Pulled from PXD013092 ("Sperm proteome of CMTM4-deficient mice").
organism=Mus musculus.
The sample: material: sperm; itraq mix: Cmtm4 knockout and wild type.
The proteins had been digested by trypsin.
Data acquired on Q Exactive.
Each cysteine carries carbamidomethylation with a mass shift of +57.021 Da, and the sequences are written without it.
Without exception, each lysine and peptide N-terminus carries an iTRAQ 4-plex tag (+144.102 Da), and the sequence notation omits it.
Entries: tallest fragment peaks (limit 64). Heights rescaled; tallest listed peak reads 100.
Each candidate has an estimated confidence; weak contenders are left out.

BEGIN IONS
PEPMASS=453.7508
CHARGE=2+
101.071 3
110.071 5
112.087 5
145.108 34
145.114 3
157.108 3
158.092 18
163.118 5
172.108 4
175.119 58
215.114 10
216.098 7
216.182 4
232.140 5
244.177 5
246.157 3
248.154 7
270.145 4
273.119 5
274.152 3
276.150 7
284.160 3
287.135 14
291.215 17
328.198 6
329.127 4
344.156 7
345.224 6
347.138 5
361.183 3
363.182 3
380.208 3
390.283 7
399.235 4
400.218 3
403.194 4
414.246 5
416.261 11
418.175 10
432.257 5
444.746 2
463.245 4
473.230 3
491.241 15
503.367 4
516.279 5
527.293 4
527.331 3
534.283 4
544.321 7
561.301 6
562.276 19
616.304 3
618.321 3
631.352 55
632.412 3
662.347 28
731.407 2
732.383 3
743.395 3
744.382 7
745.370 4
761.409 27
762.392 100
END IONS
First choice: MSQALGR
Estimated probability: 0.99
Lower-ranked matches: none in contention
Chemical formula: C34[13C]3H67N12[15N]O11S | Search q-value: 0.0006 | Protein match: ATP-binding cassette sub-family D member 3 (Abcd3, P55096) | Position in protein: 367-373 | Measured neutral mass: 905.487 Da | Residues whose order the peaks leave open: none
Annotation: y1 at 175.119; y6 at 631.352; intact tag at 145.108; b4 at 562.276; y1-NH3 at 158.092; b3 at 491.241; internal-SQA at 287.135; y4 at 416.261; y2-NH3 at 215.114; b1 at 276.150; a1 at 248.154; y5 at 544.321; y3-NH3 at 328.198; y3 at 345.224; imm R-NH3 at 112.087; y2 at 232.140; y5-NH3 at 527.293; a4 at 534.283; y4-NH3 at 399.235; a3 at 463.245; internal-SQAL at 400.218; y1-H2O at 157.108; b3-H2O at 473.230; imm Q at 101.071; b2 at 363.182; b6 at 732.383; prec-H2O 2+ at 444.746